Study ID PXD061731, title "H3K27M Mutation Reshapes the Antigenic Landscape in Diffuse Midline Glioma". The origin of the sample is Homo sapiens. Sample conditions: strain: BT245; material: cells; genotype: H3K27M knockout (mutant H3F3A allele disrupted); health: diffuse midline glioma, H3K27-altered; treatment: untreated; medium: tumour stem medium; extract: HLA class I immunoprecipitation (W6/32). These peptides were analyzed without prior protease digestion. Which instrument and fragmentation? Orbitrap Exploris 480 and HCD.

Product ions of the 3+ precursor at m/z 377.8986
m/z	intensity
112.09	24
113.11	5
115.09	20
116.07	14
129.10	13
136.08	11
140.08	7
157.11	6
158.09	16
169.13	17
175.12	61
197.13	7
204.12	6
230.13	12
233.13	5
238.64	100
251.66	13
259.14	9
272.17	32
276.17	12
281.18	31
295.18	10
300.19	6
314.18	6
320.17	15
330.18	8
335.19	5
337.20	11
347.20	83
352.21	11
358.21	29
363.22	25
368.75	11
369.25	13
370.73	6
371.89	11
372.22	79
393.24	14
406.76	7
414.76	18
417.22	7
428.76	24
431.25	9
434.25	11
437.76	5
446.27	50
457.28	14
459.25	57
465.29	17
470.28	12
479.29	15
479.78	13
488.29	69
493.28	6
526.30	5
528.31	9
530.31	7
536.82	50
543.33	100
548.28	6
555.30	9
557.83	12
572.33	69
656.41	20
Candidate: RYRLPVATR, probability 99%
Molecular formula: C50H86N18O12
Share of listed intensity explained: 71%
Bond coverage: 8 of 8
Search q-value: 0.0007
Source protein: TRPM8 channel-associated factor 1 (TCAF1, Q9Y4C2)
Location: 471-479
Protein's organism: Homo sapiens
Order not fixed by the main ion series: none
Peak assignments: [(175.12, "y1"), (276.17, "y2"), (347.20, "y3"), (446.27, "y4"), (543.33, "y5"), (272.17, "y5 2+"), (656.41, "y6"), (406.76, "y7 2+"), (488.29, "y8 2+"), (320.17, "b2"), (238.64, "b3 2+"), (295.18, "b4 2+"), (393.24, "b6 2+"), (428.76, "b7 2+"), (479.29, "b8 2+"), (157.11, "y1-H2O"), (158.09, "y1-NH3"), (259.14, "y2-NH3"), (330.18, "y3-NH3"), (526.30, "y5-NH3"), (479.78, "y8-NH3 2+"), (459.25, "b3-NH3"), (230.13, "b3-NH3 2+"), (572.33, "b4-NH3"), (335.19, "b5-NH3 2+"), (470.28, "b8-H2O 2+"), (371.89, "precursor-H2O 3+"), (372.22, "precursor-NH3 3+"), (169.13, "int(PV-CO)"), (197.13, "int(PV)"), (530.31, "int(YRLP)"), (112.09, "R-NH3 immonium"), (136.08, "Y immonium")]